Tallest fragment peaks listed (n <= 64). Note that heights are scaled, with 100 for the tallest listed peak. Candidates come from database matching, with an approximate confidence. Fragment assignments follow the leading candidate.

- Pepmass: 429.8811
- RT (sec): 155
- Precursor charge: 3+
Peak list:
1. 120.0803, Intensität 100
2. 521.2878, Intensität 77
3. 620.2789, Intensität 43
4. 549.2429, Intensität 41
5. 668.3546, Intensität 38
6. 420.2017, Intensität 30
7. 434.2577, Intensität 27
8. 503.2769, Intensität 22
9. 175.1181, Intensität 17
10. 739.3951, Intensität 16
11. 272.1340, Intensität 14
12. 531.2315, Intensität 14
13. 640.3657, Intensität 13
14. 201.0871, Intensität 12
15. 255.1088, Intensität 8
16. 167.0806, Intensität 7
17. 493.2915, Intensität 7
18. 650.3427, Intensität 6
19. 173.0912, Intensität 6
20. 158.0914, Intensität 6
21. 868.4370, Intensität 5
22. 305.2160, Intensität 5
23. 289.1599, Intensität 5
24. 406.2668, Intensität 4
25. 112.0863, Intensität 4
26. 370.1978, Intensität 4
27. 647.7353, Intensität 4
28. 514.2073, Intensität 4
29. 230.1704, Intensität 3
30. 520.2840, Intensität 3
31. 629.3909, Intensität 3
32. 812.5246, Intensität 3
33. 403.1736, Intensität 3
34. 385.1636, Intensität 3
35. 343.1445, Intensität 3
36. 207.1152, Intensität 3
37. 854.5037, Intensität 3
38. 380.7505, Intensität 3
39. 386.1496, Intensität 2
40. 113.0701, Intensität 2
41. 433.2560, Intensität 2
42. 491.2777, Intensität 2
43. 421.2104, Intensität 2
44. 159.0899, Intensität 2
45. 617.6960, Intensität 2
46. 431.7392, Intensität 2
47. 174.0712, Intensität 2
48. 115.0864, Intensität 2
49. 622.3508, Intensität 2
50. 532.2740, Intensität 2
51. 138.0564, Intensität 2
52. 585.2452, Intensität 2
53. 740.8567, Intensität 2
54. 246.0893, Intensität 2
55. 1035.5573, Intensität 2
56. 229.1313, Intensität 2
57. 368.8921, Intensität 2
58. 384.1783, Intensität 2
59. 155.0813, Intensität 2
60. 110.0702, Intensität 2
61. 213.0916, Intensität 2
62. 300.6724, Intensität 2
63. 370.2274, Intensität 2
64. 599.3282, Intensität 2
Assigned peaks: imm(R-NH3) 112.0863, imm(F) 120.0803, y1-NH3 158.0914, AE-CO internal 173.0912, y1 175.1181, AE internal 201.0871, MN internal 246.0893, y2-NH3 272.1340, y2 289.1599, intact tag 305.2160, y6²⁺ 384.1783, y3-NH3 403.1736, a1 406.2668, y3 420.2017, b1 434.2577, a2 493.2915, b2-H2O 503.2769, b2 521.2878, y4-H2O 531.2315, y4 549.2429, y5 620.2789, a3 640.3657, b3-H2O 650.3427, b3 668.3546, b4 739.3951, b5 868.4370
Sequence: (+304.21)-ESFAEMNR - 99%
PTMs: a TMTpro tag on the N-terminus
Formula: C48[13C]7H87N13[15N]2O18S
Precursor error: -2.7 ppm
Share of listed intensity explained: 84%
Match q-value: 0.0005
Protein match: Cytochrome c oxidase subunit 4 isoform 1, mitochondrial (COX4I1, P13073)
Protein's organism: Homo sapiens
Residues whose order the peaks leave open: none

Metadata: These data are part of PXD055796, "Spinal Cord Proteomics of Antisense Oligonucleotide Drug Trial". Origin (species): Homo sapiens. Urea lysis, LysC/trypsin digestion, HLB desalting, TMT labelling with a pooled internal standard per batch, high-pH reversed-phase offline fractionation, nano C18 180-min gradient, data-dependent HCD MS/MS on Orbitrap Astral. The sample: run type: fraction series; material: spinal cord tissue; extract: high-pH reversed-phase peptide fraction; fraction: 49. Proteins were subjected to digestion with trypsin. MS instrument: Orbitrap Astral | fragmentation: HCD.